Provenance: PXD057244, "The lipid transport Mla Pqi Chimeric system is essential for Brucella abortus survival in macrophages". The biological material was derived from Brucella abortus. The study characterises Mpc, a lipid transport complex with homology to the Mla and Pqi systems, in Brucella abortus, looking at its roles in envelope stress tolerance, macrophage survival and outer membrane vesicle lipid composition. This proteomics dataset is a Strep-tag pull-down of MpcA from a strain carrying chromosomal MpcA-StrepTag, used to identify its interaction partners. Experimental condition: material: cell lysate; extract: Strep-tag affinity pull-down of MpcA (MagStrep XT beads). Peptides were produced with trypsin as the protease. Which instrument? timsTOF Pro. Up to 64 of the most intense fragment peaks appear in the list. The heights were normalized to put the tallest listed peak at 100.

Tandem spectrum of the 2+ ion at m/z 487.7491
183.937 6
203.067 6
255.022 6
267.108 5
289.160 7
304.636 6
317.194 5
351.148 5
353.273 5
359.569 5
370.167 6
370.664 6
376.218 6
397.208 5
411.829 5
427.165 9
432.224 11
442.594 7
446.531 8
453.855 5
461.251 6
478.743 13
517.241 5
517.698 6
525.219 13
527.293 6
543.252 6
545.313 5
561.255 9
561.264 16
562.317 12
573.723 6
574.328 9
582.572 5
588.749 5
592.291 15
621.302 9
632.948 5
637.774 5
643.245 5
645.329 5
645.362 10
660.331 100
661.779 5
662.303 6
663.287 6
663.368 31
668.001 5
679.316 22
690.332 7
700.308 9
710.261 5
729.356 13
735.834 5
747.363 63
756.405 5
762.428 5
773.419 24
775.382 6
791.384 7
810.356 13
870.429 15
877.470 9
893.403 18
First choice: NLSVEDAAR (95%)
Mods: none | Chemical formula: C39H67N13O16 | Intensity explained: 34% | Bonds covered: 5 of 8 | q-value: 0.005 | Source protein: Catalase (CAT, P00432) | Observed mass: 973.484 Da
Ion assignments: 317.19 [y3], 432.22 [y4], 561.26 [y5], 660.33 [y6], 747.36 [y7], 543.25 [y5-18], 729.36 [y7-18], 397.21 [b4-17], 478.74 [parent-18^2+]